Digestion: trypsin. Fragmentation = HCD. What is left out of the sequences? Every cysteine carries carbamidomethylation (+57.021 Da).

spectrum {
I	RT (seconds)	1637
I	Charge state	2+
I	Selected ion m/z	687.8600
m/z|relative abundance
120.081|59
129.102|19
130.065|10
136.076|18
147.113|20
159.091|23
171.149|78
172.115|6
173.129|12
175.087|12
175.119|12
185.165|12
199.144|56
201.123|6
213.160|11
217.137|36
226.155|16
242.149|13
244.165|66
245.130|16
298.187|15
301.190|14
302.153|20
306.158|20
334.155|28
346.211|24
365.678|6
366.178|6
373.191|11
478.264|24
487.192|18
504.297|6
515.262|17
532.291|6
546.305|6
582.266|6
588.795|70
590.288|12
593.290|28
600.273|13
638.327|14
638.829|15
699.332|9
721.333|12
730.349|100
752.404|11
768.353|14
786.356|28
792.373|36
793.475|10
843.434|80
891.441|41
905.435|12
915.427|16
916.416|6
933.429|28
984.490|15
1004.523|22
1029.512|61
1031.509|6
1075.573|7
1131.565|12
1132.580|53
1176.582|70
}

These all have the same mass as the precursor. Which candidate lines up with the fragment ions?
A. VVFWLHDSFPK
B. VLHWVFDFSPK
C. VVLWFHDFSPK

A, peptide VVFWLHDSFPK. For the b and y ions, the match counts are 17 for A, 7 for B and 11 for C.

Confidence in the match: 90%
What each peak is: imm. F at 120.081; y1-H2O at 129.102; y1 at 147.113; imm. W at 159.091; a2 at 171.149; b2 at 199.144; y2-H2O at 226.155; y2 at 244.165; int(FW-CO) at 306.158; int(FW) at 334.155; b3 at 346.211; y6(2+) at 365.678; int(LHD) at 366.178; y4 at 478.264; int(HDSF) at 487.192; a4 at 504.297; y8(2+) at 515.262; b4 at 532.291; int(VFWL) at 546.305; y9(2+) at 588.795; y5 at 593.290; y10(2+) at 638.327; y10(2+)+i at 638.829; y6 at 730.349; y7 at 843.434; b8 at 984.490; y8 at 1029.512; b9 at 1131.565; y9 at 1176.582